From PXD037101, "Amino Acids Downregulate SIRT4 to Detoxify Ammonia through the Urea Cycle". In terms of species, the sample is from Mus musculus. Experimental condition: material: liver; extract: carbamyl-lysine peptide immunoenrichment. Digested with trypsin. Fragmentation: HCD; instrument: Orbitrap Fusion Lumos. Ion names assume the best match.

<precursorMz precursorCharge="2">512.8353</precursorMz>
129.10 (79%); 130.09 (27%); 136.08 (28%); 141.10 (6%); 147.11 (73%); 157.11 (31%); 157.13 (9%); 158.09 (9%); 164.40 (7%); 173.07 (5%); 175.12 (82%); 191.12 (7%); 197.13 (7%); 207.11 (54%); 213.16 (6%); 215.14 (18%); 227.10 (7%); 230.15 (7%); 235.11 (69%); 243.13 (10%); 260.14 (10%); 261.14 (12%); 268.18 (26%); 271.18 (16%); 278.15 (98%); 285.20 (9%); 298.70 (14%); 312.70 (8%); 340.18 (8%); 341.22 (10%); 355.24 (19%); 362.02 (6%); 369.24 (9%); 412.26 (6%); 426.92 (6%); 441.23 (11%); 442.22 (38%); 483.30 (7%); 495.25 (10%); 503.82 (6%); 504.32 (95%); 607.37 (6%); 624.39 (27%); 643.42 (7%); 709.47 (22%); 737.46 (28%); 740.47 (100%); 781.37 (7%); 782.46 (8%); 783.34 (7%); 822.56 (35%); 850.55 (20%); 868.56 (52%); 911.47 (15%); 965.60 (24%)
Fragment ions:
175.12: y1
643.42: y5
740.47: y6
868.56: y7
285.20: b2
624.39: b5
312.70: b5++
737.46: b6
369.24: b6++
850.55: b7
157.11: y1-H2O
158.09: y1-NH3
271.18: y2-NH3
268.18: b2-NH3
709.47: a6
822.56: a7
504.32: p-NH3++
Proposed sequence: RKPELILR
Est. probability: 75%
Other contenders: RKPEIILR (25%)
The I/L forms fit the peaks equally well.
Neutral mass: 1023.656 Da